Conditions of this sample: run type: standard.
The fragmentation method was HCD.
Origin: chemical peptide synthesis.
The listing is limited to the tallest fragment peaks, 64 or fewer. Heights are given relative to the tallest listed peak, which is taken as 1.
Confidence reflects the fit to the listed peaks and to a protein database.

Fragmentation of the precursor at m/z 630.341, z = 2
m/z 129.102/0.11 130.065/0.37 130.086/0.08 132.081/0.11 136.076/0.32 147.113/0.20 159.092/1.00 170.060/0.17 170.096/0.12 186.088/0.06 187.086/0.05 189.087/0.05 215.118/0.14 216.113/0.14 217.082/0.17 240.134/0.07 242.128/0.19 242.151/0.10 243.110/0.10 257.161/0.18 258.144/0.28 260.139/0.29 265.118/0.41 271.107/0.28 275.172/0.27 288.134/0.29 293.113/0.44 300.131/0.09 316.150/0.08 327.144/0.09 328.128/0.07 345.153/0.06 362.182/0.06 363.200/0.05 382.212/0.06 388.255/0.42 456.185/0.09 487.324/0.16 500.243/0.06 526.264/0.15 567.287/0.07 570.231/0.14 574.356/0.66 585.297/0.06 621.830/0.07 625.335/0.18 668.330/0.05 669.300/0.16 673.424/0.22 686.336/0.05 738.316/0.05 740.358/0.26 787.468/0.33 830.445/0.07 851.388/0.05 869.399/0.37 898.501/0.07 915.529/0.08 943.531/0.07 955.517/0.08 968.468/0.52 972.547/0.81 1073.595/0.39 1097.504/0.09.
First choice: WTGQNVSVIQK - very high, 99%
PTMs: none
Molecular formula: C56H90N16O17
Theoretical neutral mass: 1258.6670 Da
Backbone bonds with an ion: 10 of 10
Measured neutral mass: 1258.667 Da
Order taken from the database: none
Interpreted peaks:
mz,ion
159.092,imm W
972.547,y9
574.356,y5
388.255,y3
1073.595,y10
787.468,y7
288.134,b2
260.139,a2
258.144,y2-NH3
275.172,y2
673.424,y6
147.113,y1
257.161,y2-H2O
487.324,y4
669.300,b6-NH3
570.231,b5-NH3
129.102,y1-H2O
243.110,int. QN
242.151,int. IQ
456.185,b4-NH3
300.131,int. GQN
327.144,b3-H2O
130.086,y1-NH3
915.529,y8
955.517,y9-NH3
898.501,y8-NH3
621.830,precursor-NH3(2+)
345.153,b3
186.088,int. GQ